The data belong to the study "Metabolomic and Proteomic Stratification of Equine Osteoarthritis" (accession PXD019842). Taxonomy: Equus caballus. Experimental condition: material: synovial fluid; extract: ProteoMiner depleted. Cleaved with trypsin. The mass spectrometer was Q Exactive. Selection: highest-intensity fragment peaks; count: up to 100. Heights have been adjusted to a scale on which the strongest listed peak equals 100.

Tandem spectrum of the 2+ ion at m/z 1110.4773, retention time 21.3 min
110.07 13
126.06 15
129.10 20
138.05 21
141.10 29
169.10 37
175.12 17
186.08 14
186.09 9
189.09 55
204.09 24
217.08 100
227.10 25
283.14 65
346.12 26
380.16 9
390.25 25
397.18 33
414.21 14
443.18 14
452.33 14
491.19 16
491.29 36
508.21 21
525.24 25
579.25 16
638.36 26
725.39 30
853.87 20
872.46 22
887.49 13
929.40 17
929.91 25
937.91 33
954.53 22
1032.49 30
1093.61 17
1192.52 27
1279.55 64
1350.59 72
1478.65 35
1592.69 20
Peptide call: SEEPANNQASC(cam)C(cam)FSFTSRK
Certainty: 0.99
Competing matches: n/a
Modifications: carbamidomethylation on C11 and carbamidomethylation on C12
Theoretical neutral mass: 2218.9372 Da
Precursor mass error: +1.3 ppm
Explained intensity: 79%
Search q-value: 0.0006
Neutral mass: 2218.940 Da
Cleavage: one end was not made by the enzyme
Order taken from the database: S1-E2, S17-K19
Fragment annotation:
217.08	b2+
1350.59	y11+
283.14	internal PAN
1279.55	y10+
189.09	a2+
169.10	internal PA
491.29	y4+
1478.65	y12+
397.18	internal PANN
937.91	y16++
1032.49	y8+
725.39	y6+
141.10	internal PA-CO
1192.52	y9+
638.36	y5+
346.12	b3+
929.91	y16-NH3++ isotope
525.24	internal PANNQ
227.10	internal EP
390.25	y3+
872.46	y7+
1592.69	y13+
129.10	y1-H2O+
853.87	y14++
929.40	y16-NH3++
443.18	b4+
186.09	internal AN